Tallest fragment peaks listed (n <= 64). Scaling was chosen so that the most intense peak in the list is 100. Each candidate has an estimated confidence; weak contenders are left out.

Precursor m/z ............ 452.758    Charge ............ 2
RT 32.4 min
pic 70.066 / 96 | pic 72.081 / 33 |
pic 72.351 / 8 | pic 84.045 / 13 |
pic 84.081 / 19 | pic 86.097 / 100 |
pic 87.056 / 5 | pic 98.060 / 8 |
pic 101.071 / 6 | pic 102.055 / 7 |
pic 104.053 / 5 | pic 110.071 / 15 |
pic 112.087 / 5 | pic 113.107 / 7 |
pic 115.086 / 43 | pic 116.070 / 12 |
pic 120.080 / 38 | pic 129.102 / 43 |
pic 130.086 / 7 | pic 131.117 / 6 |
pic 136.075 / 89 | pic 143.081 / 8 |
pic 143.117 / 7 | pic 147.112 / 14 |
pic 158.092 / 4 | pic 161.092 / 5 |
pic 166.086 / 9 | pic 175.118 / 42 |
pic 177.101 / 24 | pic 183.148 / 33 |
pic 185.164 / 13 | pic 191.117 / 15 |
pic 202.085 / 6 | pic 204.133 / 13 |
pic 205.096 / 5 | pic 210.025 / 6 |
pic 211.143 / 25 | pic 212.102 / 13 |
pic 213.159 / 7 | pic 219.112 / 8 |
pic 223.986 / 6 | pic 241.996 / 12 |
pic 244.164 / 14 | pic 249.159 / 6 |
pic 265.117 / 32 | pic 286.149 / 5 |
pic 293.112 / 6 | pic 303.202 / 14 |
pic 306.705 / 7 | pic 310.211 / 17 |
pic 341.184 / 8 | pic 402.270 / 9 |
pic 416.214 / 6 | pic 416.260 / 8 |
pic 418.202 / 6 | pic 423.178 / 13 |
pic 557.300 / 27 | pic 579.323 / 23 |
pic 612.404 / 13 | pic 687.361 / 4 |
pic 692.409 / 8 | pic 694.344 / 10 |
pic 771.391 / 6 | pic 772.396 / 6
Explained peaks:
86.097 immonium L/I
70.066 immonium P
136.075 immonium Y
129.102 y1-H2O
72.081 immonium V
265.117 a2
84.081 immonium K-NH3
310.211 int(PLV)
147.112 y1
303.202 y3
204.133 y2
84.045 immonium E-H2O
612.404 y6
402.270 y4
130.086 y1-NH3
306.705 y6++
102.055 immonium E
293.112 b2
What it could be:
1) YEPLVVGK [99%]
Modifications: none
Molecular formula: C43H69N9O12
Share of listed intensity explained: 49%
Cleavages seen: 5 of 7
Protein's organism: Nitrospira moscoviensis
Stretches of unproven order: Y1-E2, P3-L4

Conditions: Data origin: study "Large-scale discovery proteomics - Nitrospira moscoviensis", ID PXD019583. The sample under study is from Nitrospira moscoviensis. Recorded for this sample: run type: fraction series; strain: M-1; genome: NZ_CP011801.1; material: cells; medium: NOB mineral salts medium with nitrite; setting: membrane bioreactor, steady state; extract: soluble protein fraction, high pH reversed-phase fractionated; fraction: high pH fraction 3. Protease used: trypsin. MS/MS acquired on Q Exactive.